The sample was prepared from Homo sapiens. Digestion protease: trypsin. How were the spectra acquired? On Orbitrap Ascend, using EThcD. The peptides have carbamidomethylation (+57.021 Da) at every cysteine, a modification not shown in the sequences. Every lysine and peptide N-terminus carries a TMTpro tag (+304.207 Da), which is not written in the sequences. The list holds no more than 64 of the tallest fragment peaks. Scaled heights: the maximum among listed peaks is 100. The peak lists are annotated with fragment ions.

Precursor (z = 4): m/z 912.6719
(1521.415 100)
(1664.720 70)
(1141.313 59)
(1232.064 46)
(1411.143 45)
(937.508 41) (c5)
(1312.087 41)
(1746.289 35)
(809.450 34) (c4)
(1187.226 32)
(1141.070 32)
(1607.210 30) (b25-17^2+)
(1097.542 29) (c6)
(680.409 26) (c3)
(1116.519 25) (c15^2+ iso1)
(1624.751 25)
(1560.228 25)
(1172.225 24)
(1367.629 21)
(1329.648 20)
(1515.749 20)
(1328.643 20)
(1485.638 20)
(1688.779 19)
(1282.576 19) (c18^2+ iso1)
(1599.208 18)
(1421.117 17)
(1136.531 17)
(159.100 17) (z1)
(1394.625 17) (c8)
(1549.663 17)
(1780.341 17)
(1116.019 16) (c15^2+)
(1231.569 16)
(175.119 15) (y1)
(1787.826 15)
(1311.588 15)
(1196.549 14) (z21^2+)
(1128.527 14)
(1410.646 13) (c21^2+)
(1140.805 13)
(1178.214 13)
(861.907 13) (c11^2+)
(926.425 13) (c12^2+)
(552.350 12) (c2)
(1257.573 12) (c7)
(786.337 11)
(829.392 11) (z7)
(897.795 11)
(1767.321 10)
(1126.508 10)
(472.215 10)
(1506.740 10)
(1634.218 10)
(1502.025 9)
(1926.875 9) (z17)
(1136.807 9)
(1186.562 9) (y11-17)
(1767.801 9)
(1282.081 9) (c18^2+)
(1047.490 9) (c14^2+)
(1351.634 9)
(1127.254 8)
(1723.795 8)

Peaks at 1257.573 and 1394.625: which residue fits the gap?
Measured gap 137.052 versus residue mass 137.059: a match to histidine (H).

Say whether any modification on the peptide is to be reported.
No modifications to list.

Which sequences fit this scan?
1. MVQEQCCHSQLEELHCATGISLANEQDR 99%

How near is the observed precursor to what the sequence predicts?
Calculated m/z 912.6712 implies an error of +0.8 ppm.

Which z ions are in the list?
z1, z7, z17 and z21.